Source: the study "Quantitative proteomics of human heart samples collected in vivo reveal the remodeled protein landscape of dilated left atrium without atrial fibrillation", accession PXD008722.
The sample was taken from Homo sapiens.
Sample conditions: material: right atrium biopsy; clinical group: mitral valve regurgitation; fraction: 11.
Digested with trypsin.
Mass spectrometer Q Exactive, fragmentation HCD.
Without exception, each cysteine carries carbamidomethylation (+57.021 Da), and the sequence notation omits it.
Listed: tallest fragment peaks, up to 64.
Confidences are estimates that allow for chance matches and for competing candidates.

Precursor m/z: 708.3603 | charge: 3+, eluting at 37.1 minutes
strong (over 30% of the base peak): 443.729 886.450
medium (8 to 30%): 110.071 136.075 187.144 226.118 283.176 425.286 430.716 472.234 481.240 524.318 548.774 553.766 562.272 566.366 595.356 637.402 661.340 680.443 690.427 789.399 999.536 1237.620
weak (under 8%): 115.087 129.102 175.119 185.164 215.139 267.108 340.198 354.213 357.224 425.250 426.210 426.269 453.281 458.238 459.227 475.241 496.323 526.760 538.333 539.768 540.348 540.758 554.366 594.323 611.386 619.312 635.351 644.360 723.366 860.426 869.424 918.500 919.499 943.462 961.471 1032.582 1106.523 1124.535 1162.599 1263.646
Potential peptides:
1) TLEHLEHTYLPQVSHYR (confident, 99%)
Mods: none
Molecular formula: C96H143N27O28
Calculated mass: 2122.0596 Da
Precursor mass error: -0.2 ppm
Intensity explained: 63%
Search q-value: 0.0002
Observed mass: 2122.059 Da
Annotation:
886.45 y7
443.73 y7++
481.24 b4
472.23 b8-H2O++
187.14 a2
661.34 y5
562.27 y4
136.08 imm(Y)
789.40 y6
553.77 b9-H2O++
999.54 y8
226.12 int. PQ
1237.62 b10
430.72 b7++
110.07 imm(H)
1124.54 b9
215.14 b2
723.37 b6
1106.52 b9-H2O
1162.60 y9
860.43 b7
943.46 b8-H2O
961.47 b8
869.42 y7-NH3
175.12 y1
619.31 b10++
594.32 b5
1263.65 y10
475.24 y3
267.11 int. EH